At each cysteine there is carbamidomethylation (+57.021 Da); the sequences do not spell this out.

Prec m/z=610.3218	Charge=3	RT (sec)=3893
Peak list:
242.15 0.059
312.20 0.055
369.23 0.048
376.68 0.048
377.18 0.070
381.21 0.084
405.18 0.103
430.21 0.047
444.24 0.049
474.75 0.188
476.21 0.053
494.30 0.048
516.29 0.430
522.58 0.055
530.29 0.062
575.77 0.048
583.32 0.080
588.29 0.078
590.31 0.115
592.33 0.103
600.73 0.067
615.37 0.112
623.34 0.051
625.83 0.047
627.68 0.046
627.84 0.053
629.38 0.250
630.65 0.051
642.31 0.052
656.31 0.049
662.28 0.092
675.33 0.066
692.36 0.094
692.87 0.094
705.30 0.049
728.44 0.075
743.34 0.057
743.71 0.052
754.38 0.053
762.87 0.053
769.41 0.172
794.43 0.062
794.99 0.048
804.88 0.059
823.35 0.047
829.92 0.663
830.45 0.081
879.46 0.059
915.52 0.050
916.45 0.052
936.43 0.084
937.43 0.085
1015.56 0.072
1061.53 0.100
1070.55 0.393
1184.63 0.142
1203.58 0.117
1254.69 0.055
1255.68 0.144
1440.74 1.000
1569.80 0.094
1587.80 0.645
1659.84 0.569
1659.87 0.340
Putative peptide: AVAFGEALDGKFEIYAK (high, 99%)
Chemical formula: C86H129N19O25
Theoretical neutral mass: 1827.9407 Da
Error: +1.6 ppm
Cleavages seen: 12 of 16
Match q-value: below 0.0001
Protein match: Serine hydroxymethyltransferase (glyA, A0A3M7TFI4)
Organism: Chryseobacterium nematophagum
Measured neutral mass: 1827.944 Da
Matched peaks: 242.15 b3, 381.21 y3, 405.18 int AFGE, 494.30 y4, 530.29 b11(2+), 583.32 y10-H2O(2+), 592.33 y10(2+), 623.34 y5, 627.84 y11(2+), 692.36 y12(2+), 829.92 y15(2+), 879.46 y16(2+), 1070.55 y9, 1254.69 y11, 1440.74 y13, 1569.80 y14-H2O, 1587.80 y14

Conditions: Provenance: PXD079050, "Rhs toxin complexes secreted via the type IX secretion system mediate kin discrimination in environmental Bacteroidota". The biological material was derived from Chryseobacterium nematophagum. Sample details: material: culture supernatant (secreted proteins); time: overnight culture; extract: TCA precipitation. Protein digestion was performed with trypsin. The mass spectrometer used for acquisition was timsTOF HT.